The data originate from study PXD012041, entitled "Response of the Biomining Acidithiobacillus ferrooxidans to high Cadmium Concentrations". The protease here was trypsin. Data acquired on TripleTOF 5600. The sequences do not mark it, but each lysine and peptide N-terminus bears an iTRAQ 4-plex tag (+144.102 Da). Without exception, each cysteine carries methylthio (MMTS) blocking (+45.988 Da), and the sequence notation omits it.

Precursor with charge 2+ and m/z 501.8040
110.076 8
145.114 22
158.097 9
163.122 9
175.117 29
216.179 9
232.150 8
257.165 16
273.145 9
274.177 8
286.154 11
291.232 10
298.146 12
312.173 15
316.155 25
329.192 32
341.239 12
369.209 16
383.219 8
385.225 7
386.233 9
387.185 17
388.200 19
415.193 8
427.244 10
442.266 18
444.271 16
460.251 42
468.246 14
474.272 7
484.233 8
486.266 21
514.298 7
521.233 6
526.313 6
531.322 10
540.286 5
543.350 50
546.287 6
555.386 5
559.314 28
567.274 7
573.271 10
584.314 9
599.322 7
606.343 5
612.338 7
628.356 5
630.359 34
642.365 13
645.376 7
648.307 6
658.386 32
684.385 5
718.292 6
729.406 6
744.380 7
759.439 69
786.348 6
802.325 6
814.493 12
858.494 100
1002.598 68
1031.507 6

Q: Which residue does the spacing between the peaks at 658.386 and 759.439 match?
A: Observed 101.053, residue mass 101.048, matched to threonine (T).

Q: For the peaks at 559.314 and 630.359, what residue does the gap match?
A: The match is alanine (A): gap 71.045, residue mass 71.037.

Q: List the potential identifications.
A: VTDVAVVR (confident)

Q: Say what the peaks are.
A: y1 (175.117), a1 (216.179), y2-NH3 (257.165), int. TDVA (387.185), b3 (460.251), a4 (531.322), b4 (559.314), b5-H2O (612.338), b5 (630.359), y6 (658.386), y7 (759.439), p (1002.598)

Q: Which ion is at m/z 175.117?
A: m/z 175.117 is identified as y1, representing the last residue (R), charge 1+.

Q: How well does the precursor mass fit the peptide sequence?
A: m/z (calc) = 501.8068; error = -5.7 ppm.

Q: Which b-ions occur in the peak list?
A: b3, b4 and b5.

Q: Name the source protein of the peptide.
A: ROK family protein (DN052_10520, A0A2W1KNK0), residues 249 to 256.